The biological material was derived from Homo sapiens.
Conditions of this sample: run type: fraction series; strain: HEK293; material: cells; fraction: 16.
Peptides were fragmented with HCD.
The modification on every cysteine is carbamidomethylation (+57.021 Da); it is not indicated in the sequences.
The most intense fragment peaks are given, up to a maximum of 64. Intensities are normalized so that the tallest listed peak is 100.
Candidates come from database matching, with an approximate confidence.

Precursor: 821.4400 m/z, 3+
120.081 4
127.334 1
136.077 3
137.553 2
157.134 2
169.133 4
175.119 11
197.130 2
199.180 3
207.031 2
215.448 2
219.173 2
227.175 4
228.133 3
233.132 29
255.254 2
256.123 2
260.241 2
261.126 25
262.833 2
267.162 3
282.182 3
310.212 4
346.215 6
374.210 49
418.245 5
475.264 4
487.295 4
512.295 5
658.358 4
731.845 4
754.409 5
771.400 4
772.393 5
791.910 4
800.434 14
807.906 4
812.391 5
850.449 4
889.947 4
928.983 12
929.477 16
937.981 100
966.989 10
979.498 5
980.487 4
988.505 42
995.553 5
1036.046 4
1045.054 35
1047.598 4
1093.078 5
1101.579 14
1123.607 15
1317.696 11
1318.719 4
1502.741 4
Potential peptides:
1) M[+15.9949]LILTPFQGQGHGAQLLETVHR (90%)
PTMs: oxidation on M1 | Monoisotopic mass: 2461.2900 Da | Precursor mass error: +3.3 ppm | Protein: Histone acetyltransferase type B catalytic subunit (HAT1, O14929) | Neutral mass: 2461.298 Da
Fragment ions:
120.081 4 imm F
127.334 1 unknown
136.077 3 unknown
137.553 2 unknown
157.134 2 unknown
169.133 4 unknown
175.119 11 y1
197.130 2 b2-CH4SO
199.180 3 int(LI-CO)
207.031 2 unknown
215.448 2 unknown
219.173 2 unknown
227.175 4 int(LI)
228.133 3 unknown
233.132 29 a2
255.254 2 unknown
256.123 2 unknown
260.241 2 unknown
261.126 25 b2
262.833 2 unknown
267.162 3 unknown
282.182 3 unknown
310.212 4 b3-CH4SO
346.215 6 a3
374.210 49 b3
418.245 5 unknown
475.264 4 unknown
487.295 4 b4
512.295 5 y4
658.358 4 unknown
731.845 4 unknown
754.409 5 y6
771.400 4 unknown
772.393 5 unknown
791.910 4 unknown
800.434 14 unknown
807.906 4 unknown
812.391 5 unknown
850.449 4 unknown
889.947 4 unknown
928.983 12 y17-H2O++
929.477 16 y17-NH3++
937.981 100 y17++
966.989 10 b18-H2O++
979.498 5 y18-H2O++
980.487 4 unknown
988.505 42 y18++
995.553 5 y8
1036.046 4 y19-H2O++
1045.054 35 y19++
1047.598 4 unknown
1093.078 5 y20-NH3++
1101.579 14 y20++
1123.607 15 y10
1317.696 11 y12
1318.719 4 unknown
1502.741 4 unknown